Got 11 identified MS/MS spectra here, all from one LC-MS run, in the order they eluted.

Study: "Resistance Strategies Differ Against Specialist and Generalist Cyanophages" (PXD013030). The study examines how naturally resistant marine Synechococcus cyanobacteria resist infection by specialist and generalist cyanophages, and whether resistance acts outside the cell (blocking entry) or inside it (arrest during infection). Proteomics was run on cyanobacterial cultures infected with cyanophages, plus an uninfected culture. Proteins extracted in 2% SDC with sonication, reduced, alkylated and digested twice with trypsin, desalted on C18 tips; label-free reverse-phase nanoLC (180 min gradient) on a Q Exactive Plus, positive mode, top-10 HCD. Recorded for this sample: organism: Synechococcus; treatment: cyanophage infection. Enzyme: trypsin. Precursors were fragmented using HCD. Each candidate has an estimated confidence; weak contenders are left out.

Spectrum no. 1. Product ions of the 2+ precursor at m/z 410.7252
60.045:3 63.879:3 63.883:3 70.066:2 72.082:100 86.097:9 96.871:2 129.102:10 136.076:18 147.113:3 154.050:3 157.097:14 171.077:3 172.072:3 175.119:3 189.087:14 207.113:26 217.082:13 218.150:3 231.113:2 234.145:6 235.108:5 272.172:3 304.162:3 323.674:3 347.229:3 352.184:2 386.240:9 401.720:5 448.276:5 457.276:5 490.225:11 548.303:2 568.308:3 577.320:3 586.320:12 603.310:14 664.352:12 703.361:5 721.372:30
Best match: VGSETLSK
Match confidence: 99%
Modifications: none | Intensity explained: 64% | Precursor neutral mass: 819.436 Da
Annotation:
147.113  y1
234.145  y2
347.229  y3
448.276  y4
577.320  y5
664.352  y6
721.372  y7
157.097  b2
323.674  y6-H2O²⁺
703.361  y7-H2O
352.184  y7-H2O²⁺
129.102  a2
401.720  precursor-H2O²⁺
189.087  int SE-CO
217.082  int SE
60.045  imm. S
72.082  imm. V
86.097  imm. L/I

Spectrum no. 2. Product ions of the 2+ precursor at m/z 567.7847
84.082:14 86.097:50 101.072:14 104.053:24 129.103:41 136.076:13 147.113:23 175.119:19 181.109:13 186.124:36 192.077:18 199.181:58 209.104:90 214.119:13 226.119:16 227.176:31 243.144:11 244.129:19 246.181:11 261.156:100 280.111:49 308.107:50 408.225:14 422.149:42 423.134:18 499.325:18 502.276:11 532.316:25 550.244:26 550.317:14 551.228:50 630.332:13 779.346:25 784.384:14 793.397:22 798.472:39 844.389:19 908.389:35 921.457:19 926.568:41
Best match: LLESGNQAM(ox)R
Match confidence: 90%
Modifications: oxidation on M9 | Intensity explained: 24% | Precursor neutral mass: 1133.555 Da
Annotation:
175.119  y1
779.346  y7
908.389  y8
227.176  b2
844.389  y8-CH4SO
199.181  a2
86.097  imm. L/I
101.072  imm. Q
104.053  imm. M

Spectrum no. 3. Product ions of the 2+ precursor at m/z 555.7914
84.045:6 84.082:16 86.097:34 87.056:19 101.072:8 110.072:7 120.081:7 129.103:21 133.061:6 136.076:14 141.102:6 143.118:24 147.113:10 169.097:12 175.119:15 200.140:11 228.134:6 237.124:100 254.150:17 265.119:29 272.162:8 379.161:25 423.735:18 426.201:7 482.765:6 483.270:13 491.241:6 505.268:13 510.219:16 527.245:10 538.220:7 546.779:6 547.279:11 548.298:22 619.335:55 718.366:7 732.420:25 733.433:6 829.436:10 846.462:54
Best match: TYNLAMNRK
Match confidence: 99%
Modifications: none | Intensity explained: 71% | Precursor neutral mass: 1109.568 Da
Annotation:
147.113  y1
548.298  y4
619.335  y5
732.420  y6
846.462  y7
423.735  y7²⁺
505.268  y8²⁺
265.119  b2
379.161  b3
129.103  y1-H2O
829.436  y7-NH3
237.124  a2
547.279  precursor-NH3²⁺
200.140  int NL-CO
228.134  int NL
84.082  imm. K-NH3
86.097  imm. L/I
87.056  imm. N
136.076  imm. Y

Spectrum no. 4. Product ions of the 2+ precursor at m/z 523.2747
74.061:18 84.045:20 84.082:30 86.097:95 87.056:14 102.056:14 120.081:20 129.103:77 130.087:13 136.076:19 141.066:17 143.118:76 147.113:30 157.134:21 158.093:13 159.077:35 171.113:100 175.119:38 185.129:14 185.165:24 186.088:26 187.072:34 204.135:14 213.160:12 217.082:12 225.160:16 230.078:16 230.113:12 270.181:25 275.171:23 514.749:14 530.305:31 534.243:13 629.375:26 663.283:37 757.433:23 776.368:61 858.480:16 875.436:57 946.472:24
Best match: VAVLEEEEK
Match confidence: 99%
Modifications: none | Intensity explained: 60% | Precursor neutral mass: 1044.535 Da
Annotation:
147.113  y1
534.243  y4
663.283  y5
776.368  y6
875.436  y7
946.472  y8
171.113  b2
270.181  b3
129.103  y1-H2O
130.087  y1-NH3
143.118  a2
185.165  int VL-CO
213.160  int VL
84.045  imm. E-H2O
84.082  imm. K-NH3
86.097  imm. L/I
102.056  imm. E

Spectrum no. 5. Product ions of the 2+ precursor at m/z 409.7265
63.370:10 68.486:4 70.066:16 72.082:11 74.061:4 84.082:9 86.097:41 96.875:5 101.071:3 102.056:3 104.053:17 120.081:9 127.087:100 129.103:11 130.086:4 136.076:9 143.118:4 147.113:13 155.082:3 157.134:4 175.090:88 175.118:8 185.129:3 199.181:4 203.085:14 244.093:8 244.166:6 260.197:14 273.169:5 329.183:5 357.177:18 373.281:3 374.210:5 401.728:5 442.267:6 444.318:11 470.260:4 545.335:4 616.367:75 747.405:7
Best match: AMGDALLK
Match confidence: 99%
Modifications: none | Intensity explained: 60% | Precursor neutral mass: 817.438 Da
Annotation:
147.113  y1
260.197  y2
373.281  y3
444.318  y4
616.367  y6
747.405  y7
374.210  y7²⁺
203.085  b2
129.103  y1-H2O
130.086  y1-NH3
175.090  a2
157.134  int AL-CO
185.129  int AL
244.093  int GDA
357.177  int GDAL
84.082  imm. K-NH3
86.097  imm. L/I
104.053  imm. M

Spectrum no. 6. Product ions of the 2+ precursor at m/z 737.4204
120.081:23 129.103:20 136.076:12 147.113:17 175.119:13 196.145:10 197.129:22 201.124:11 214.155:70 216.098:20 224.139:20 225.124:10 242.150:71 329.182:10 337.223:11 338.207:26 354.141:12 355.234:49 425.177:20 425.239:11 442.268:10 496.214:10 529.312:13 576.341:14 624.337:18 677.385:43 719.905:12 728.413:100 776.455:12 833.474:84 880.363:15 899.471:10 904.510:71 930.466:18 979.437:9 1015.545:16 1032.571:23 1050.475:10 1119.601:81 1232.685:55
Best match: QLLSQAGVTTNTLK
Match confidence: 99%
Modifications: none | Intensity explained: 81% | Precursor neutral mass: 1472.826 Da
Annotation:
147.113  y1
576.341  y5
677.385  y6
776.455  y7
833.474  y8
904.510  y9
1032.571  y10
1119.601  y11
1232.685  y12
242.150  b2
355.234  b3
442.268  b4
129.103  y1-H2O
1015.545  y10-NH3
224.139  b2-H2O
225.124  b2-NH3
337.223  b3-H2O
338.207  b3-NH3
425.239  b4-NH3
624.337  b6-NH3
214.155  a2
728.413  precursor-H2O²⁺
201.124  int LS
216.098  int SQ
329.182  int LSQ

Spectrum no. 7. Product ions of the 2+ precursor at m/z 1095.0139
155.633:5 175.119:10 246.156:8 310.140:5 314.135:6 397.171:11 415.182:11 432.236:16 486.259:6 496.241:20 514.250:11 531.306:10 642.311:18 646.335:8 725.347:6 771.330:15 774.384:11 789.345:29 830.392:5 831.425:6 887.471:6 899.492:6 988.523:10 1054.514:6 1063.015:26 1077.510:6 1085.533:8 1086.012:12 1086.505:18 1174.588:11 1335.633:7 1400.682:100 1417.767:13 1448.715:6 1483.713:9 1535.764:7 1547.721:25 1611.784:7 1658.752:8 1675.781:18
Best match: SPETVQM(ox)PEGETIQDVWAR
Match confidence: 99%
Modifications: oxidation on M7 | Intensity explained: 83% | Precursor neutral mass: 2188.013 Da
Annotation:
175.119  y1
246.156  y2
432.236  y3
531.306  y4
646.335  y5
774.384  y6
887.471  y7
988.523  y8
1174.588  y10
1400.682  y12
1547.721  y13
1675.781  y14
314.135  b3
415.182  b4
514.250  b5
642.311  b6
789.345  b7
1483.713  y13-CH4SO
1611.784  y14-CH4SO
397.171  b4-H2O
496.241  b5-H2O
725.347  b7-CH4SO
771.330  b7-H2O
486.259  a5
1063.015  precursor-CH4SO²⁺
1086.012  precursor-H2O²⁺
1086.505  precursor-NH3²⁺

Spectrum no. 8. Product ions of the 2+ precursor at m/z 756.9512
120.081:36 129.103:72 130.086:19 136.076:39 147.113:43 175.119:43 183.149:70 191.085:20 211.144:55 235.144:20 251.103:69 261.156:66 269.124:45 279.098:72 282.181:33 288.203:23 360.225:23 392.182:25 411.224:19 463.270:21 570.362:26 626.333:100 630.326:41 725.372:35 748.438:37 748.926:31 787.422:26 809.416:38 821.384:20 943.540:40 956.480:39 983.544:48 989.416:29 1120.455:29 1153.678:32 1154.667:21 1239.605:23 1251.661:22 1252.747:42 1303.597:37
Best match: FRPALSALSPLVNK
Match confidence: 90%
Modifications: none | Intensity explained: 32% | Precursor neutral mass: 1511.888 Da
Annotation:
147.113  y1
261.156  y2
360.225  y3
570.362  y5
943.540  b9
1153.678  b11
1252.747  b12
129.103  y1-H2O
130.086  y1-NH3
463.270  b9-H2O²⁺
748.438  precursor-NH3²⁺
282.181  int PAL
120.081  imm. F

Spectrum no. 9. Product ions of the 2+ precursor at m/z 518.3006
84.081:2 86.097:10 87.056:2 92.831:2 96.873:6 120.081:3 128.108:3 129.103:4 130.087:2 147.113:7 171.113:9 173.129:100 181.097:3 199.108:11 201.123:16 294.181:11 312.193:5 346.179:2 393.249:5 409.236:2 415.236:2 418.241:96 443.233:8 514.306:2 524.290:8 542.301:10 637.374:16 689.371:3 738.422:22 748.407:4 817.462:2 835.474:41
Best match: SIPTLMVFK
Match confidence: 99%
Modifications: none | Intensity explained: 95% | Precursor neutral mass: 1034.587 Da
Annotation:
147.113  y1
294.181  y2
393.249  y3
524.290  y4
637.374  y5
738.422  y6
835.474  y7
418.241  y7²⁺
201.123  b2
129.103  y1-H2O
130.087  y1-NH3
817.462  y7-H2O
409.236  y7-H2O²⁺
173.129  a2
171.113  int PT-CO
181.097  int PT-H2O
199.108  int PT
312.193  int IPT
346.179  int TLM
443.233  int PTLM
542.301  int PTLMV
689.371  int PTLMVF
84.081  imm. K-NH3
86.097  imm. L/I
120.081  imm. F

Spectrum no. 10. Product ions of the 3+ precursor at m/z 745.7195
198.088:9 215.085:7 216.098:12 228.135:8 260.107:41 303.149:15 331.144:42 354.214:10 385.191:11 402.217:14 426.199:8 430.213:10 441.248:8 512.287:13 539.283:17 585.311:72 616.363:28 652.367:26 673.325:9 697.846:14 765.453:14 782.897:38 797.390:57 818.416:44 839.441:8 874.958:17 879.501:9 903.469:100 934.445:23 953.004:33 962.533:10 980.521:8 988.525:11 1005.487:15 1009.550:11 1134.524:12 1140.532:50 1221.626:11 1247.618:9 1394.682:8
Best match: AGMAVGLAGLFLEAHPDPNQAR
Match confidence: 99%
Modifications: none | Intensity explained: 68% | Precursor neutral mass: 2234.137 Da
Annotation:
585.311  y5
797.390  y7
934.445  y8
1005.487  y9
1134.524  y10
1247.618  y11
1394.682  y12
697.846  y12²⁺
782.897  y14²⁺
818.416  y15²⁺
874.958  y16²⁺
903.469  y17²⁺
953.004  y18²⁺
260.107  b3
331.144  b4
430.213  b5
988.525  b11
303.149  a4
402.217  a5
228.135  int AVG

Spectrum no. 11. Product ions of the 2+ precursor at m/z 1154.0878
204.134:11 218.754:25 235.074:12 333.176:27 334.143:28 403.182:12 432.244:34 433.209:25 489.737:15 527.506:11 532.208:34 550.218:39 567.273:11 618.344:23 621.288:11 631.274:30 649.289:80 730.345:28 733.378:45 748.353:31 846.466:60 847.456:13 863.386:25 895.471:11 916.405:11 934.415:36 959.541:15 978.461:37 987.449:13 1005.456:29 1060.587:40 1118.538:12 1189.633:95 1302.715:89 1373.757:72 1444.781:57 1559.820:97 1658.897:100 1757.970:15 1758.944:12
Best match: TDVSM(ox)VVDAAIETIIDSVVEGK
Match confidence: 99%
Modifications: oxidation on M5 | Intensity explained: 90% | Precursor neutral mass: 2306.161 Da
Annotation:
204.134  y2
333.176  y3
432.244  y4
618.344  y6
733.378  y7
846.466  y8
959.541  y9
1060.587  y10
1189.633  y11
1302.715  y12
1373.757  y13
1444.781  y14
1559.820  y15
1658.897  y16
1757.970  y17
403.182  b4
550.218  b5
649.289  b6
748.353  b7
863.386  b8
934.415  b9
1005.456  b10
1118.538  b11
532.208  b5-H2O
631.274  b6-H2O
730.345  b7-H2O
916.405  b9-H2O
987.449  b10-H2O
621.288  a6
235.074  int SM(ox)
334.143  int VSM(ox)
433.209  int VSM(ox)V